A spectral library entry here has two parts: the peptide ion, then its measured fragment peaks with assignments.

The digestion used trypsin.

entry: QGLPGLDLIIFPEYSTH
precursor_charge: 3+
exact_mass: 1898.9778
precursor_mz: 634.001
mz: [135.709, 136.076, 138.245, 139.626, 147.113, 156.077, 157.134, 159.113, 173.128, 190.622, 199.181, 215.140, 227.103, 227.177, 228.061, 233.165, 243.135, 245.172, 254.153, 257.124, 288.394, 299.172, 308.136, 344.156, 367.667, 374.166, 383.193, 401.243, 439.296, 507.221, 526.299, 540.309, 557.375, 599.627, 611.349, 656.449, 663.348, 681.360, 733.313, 769.529, 776.430, 779.450, 794.443, 797.464, 821.962, 880.390, 907.530, 993.471, 1027.539, 1039.672, 1040.657, 1128.599, 1241.671, 1511.424]
RelativeIntensity: [43, 285, 51, 53, 62, 329, 85, 85, 60, 53, 449, 63, 107, 149, 68, 282, 69, 60, 71, 98, 75, 121, 100, 127, 84, 90, 846, 104, 79, 347, 115, 102, 114, 105, 294, 132, 121, 286, 999, 378, 102, 123, 444, 152, 97, 435, 387, 178, 267, 306, 366, 386, 382, 99]
label: [null, "imm(Y)", null, null, null, "y(1)", null, null, null, null, null, null, null, null, null, null, null, null, null, "y(2)", null, "b(3)", null, "y(3)", null, null, "int(PGLD)", null, null, "y(4)", null, null, null, null, null, null, "b(7)-H2O", "b(7)", "y(6)", null, "b(8)-H2O", null, "b(8)", null, null, "y(7)", "b(9)", "y(8)", null, null, null, null, null, null]
Posterior probability: 99%

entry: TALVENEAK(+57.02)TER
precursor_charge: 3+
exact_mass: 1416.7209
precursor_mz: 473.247
mz: [101.071, 102.055, 110.071, 127.086, 129.102, 136.076, 141.102, 145.097, 147.113, 157.133, 171.149, 173.092, 175.119, 183.149, 185.129, 185.165, 186.124, 199.144, 201.123, 204.134, 213.159, 215.139, 226.082, 229.118, 241.155, 243.134, 244.093, 286.176, 304.162, 312.177, 316.161, 319.162, 331.185, 343.164, 364.193, 372.177, 373.134, 393.217, 393.719, 394.215, 405.208, 407.695, 418.225, 432.247, 452.727, 475.241, 508.244, 517.250, 544.270, 566.783, 574.311, 579.327, 590.327, 623.324, 661.363, 703.352, 790.404, 814.382, 832.393, 904.449, 1015.477, 1016.460, 1033.492, 1132.551]
RelativeIntensity: [185, 116, 43, 41, 223, 41, 69, 999, 97, 94, 43, 624, 212, 27, 79, 486, 48, 40, 149, 93, 183, 212, 54, 90, 61, 166, 58, 74, 55, 55, 67, 65, 50, 58, 61, 52, 40, 64, 73, 102, 189, 55, 46, 26, 166, 124, 272, 286, 55, 333, 142, 32, 110, 121, 268, 309, 152, 26, 232, 281, 50, 62, 324, 45]
label: [null, "imm(E)", null, null, null, null, null, "a(2)", null, "int(AL-CO)", null, "b(2)", "y(1)", null, "int(AL)", "int(LV-CO)", null, null, "int(VE-CO)", null, "int(LV)", null, "int(EN-H2O)", "int(VE)", null, null, "int(EN)", "b(3)", "y(2)", null, null, null, "y(5)^2", "int(VEN)", null, null, "int(ENE)", null, null, null, "y(3)", null, null, null, "y(7)^2", null, "y(8)-H2O^2", "y(8)^2", null, "y(9)^2", null, null, "y(4)", "y(10)^2", "y(5)", null, "y(6)", null, null, "y(7)", "y(8)-H2O", "y(8)-NH3", "y(8)", "y(9)"]
Posterior probability: 90%